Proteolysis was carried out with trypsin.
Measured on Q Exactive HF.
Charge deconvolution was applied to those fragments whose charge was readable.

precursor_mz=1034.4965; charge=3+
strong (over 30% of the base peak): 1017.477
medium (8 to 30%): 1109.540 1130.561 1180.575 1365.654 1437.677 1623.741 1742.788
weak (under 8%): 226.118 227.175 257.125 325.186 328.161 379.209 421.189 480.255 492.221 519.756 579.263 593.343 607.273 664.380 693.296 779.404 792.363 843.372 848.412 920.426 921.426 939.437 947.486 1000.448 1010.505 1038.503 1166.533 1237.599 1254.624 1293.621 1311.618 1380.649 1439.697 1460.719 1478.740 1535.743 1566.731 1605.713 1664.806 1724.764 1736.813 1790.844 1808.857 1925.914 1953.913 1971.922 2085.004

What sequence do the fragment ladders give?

The precursor ion at m/z 1034.4965 carries charge 3+, so its neutral mass is 3100.468 Da.

Series: y; read from: C-terminus; start: water plus a proton (19.018):
y? 421.189: +402.171 = a gap, left open
y? 492.221: +71.032 = A
y? 693.296: +201.075 = a gap that could be N + S
y? 792.363: +99.067 = V
y? 920.426: +128.063 = Q
y? 1017.477: +97.051 = P
y? 1130.561: +113.084 = L/I
y? 1293.621: +163.060 = Y
y? 1380.649: +87.028 = S
y? 1437.677: +57.028 = G
y? 1566.731: +129.054 = E
y? 1623.741: +57.010 = G
y? 1736.813: +113.072 = L/I
End of the y ladder to MH+: 1364.66 = a gap, left open

Take a proton (1.007) as the start and read the b series from the N-terminus:
b? 379.209: +378.202 = a gap, left open
b? 480.255: +101.046 = T
b? 593.343: +113.088 = L/I
b? 664.380: +71.037 = A
b? 779.404: +115.024 = D
b? 939.437: +160.033 = C(+57.02)
b? 1038.503: +99.066 = V
b? 1109.540: +71.037 = A
b? 1180.575: +71.035 = A
b? 1237.599: +57.024 = G
b? 1365.654: +128.055 = Q
b? 1478.740: +113.086 = L/I
b? 1664.806: +186.066 = a gap that could be W, or A + D, or E + G
b? 1808.857: +144.051 = a gap that could be G + S
b? 1971.922: +163.065 = Y
b? 2085.004: +113.082 = L/I

Result: (378.202 Da)TLADC[Carbamidomethyl]VAAGQLGEGSYLPQV(201.075 Da)A(402.171 Da), incomplete where a mass is shown. I and L are not distinguished.

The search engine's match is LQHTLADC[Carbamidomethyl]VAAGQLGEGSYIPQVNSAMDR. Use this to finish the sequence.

- LQH: calculated 378.202, observed 378.202
- NS: calculated 201.075, observed 201.075
- MDR: calculated 402.169, observed 402.171
The peptide's calculated mass is 3100.471 Da.

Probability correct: 0.99
Matched peaks: 226.118 = internal PQ | 257.125 = internal AGQ | 325.186 = internal PQV | 328.161 = internal AAGQ | 379.209 = b3 | 421.189 = y3 | 480.255 = b4 | 492.221 = y4 | 519.756 = b9²⁺ | 593.343 = b5 | 664.380 = b6 | 693.296 = y6 | 779.404 = b7 | 792.363 = y7 | 920.426 = y8 | 921.426 = b8-H2O | 939.437 = b8 | 1000.448 = y9-NH3 | 1010.505 = a9 | 1017.477 = y9 | 1038.503 = b9 | 1109.540 = b10 | 1130.561 = y10 | 1180.575 = b11 | 1237.599 = b12 | 1293.621 = y11 | 1311.618 = y25²⁺ | 1365.654 = b13 | 1380.649 = y12 | 1437.677 = y13 | 1460.719 = b14-H2O | 1478.740 = b14 | 1566.731 = y14 | 1623.741 = y15 | 1664.806 = b16 | 1736.813 = y16 | 1790.844 = b18-H2O | 1808.857 = b18 | 1953.913 = b19-H2O | 1971.922 = b19 | 2085.004 = b20